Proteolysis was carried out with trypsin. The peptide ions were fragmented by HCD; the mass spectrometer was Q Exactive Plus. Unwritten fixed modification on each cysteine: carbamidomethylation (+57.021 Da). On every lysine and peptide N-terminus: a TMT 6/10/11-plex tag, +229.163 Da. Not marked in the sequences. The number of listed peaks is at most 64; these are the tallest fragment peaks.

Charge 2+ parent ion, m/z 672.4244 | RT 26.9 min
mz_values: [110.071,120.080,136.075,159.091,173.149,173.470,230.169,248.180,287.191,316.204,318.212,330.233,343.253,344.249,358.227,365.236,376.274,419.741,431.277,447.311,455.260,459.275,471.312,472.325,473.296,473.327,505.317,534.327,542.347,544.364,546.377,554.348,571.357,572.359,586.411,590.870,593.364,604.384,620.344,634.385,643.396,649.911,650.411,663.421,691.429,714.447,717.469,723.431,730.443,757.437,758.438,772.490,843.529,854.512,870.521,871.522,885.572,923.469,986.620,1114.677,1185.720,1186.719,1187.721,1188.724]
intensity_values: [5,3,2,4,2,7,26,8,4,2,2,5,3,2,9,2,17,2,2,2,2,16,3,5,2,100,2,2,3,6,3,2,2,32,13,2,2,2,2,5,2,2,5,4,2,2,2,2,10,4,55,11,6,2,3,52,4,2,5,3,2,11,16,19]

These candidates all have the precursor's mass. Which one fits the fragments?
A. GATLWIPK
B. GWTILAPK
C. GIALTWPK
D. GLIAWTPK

GATLWIPK, listed as A. Matches (b and y ions) = 12 for A, 5 for B, 5 for C and 4 for D.

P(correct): 0.99
Labelled peaks:
y1	376.274
y2	473.327
y3	586.411
y4	772.490
y5	885.572
y6	986.620
b1	287.191
b2	358.227
b3	459.275
b4	572.359
b5	758.438
b6	871.522
b4-H2O	554.348
a2	330.233
a3	431.277
a4	544.364
a5	730.443
a6	843.529
precursor-H2O++	663.421
imm W	159.091
whole tag	230.169